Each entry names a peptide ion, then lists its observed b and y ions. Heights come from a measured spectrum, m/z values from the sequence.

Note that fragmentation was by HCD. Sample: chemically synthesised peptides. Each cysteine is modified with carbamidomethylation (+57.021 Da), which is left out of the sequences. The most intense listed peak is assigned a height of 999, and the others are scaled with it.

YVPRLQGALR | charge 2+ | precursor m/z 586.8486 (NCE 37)
175.119/999 = y(1)
263.139/139 = b(2)
288.203/55 = y(2)
416.262/111 = y(4)
455.783/611 = y(8)++
505.317/83 = y(9)++
516.293/83 = b(4)
544.320/111 = y(5)
657.404/361 = y(6)
757.436/28 = b(6)
814.457/28 = b(7)
885.494/222 = b(8)
910.558/83 = y(8)
998.578/139 = b(9)

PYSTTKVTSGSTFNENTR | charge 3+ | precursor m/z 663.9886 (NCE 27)
175.119/111 = y(1)
261.123/416 = b(2)
276.167/28 = y(2)
348.155/111 = b(3)
389.211/55 = b(7)++
390.210/111 = y(3)
390.685/83 = y(6)++
439.735/28 = b(8)++
441.209/83 = y(7)++
519.252/166 = y(4)
555.277/28 = b(11)++
605.801/55 = b(12)++
607.276/55 = y(11)++
633.295/555 = y(5)
678.346/83 = b(6)
679.335/55 = b(13)++
720.857/55 = y(13)++
771.381/83 = y(14)++
777.414/55 = b(7)
780.363/444 = y(6)
821.905/139 = y(15)++
857.900/55 = b(16)++
865.421/999 = y(16)++
881.411/194 = y(7)
946.953/583 = y(17)++
965.494/28 = b(9)
968.443/139 = y(8)
1022.515/28 = b(10)
1025.465/222 = y(9)
1112.497/194 = y(10)
1210.595/55 = b(12)
1213.544/305 = y(11)
1312.613/83 = y(12)

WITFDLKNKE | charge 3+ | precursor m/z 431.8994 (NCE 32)
148.060/386 = y(1)
259.650/140 = y(4)++
276.155/298 = y(2)
300.171/105 = b(2)
316.192/806 = y(5)++
373.706/175 = y(6)++
390.198/754 = y(3)
447.240/438 = y(7)++
497.764/508 = y(8)++
518.293/911 = y(4)
554.306/123 = y(9)++
631.377/491 = y(5)
746.404/999 = y(6)
893.473/456 = y(7)
994.520/193 = y(8)

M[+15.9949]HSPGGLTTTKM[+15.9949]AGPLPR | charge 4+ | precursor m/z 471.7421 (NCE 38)
175.119/310 = y(1)
241.658/140 = y(4)++
272.172/649 = y(2)
285.102/629 = b(2)
372.134/649 = b(3)
379.205/40 = y(7)++
385.256/210 = y(3)
443.252/230 = y(8)++
482.309/999 = y(4)
493.776/160 = y(9)++
526.208/40 = b(5)
539.330/589 = y(5)
544.300/100 = y(10)++
583.229/649 = b(6)
594.824/150 = y(11)++
610.367/749 = y(6)
696.313/200 = b(7)
757.403/300 = y(7)
885.497/60 = y(8)
986.545/50 = y(9)

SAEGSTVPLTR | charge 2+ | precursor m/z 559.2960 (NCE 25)
159.076/380 = b(2)
175.119/20 = y(1)
276.167/20 = y(2)
288.119/170 = b(3)
345.140/70 = b(4)
389.251/10 = y(3)
432.173/50 = b(5)
480.261/100 = y(9)++
486.303/999 = y(4)
515.780/20 = y(10)++
533.220/20 = b(6)
585.372/170 = y(5)
632.289/30 = b(7)
686.420/230 = y(6)
773.452/130 = y(7)
830.473/380 = y(8)
959.516/130 = y(9)

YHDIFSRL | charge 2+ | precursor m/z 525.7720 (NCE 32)
132.102/30 = y(1)
301.130/589 = b(2)
375.235/40 = y(3)
416.156/160 = b(3)
444.240/609 = y(7)++
460.225/30 = b(7)++
522.303/220 = y(4)
529.241/20 = b(4)
635.388/310 = y(5)
750.414/999 = y(6)
887.473/50 = y(7)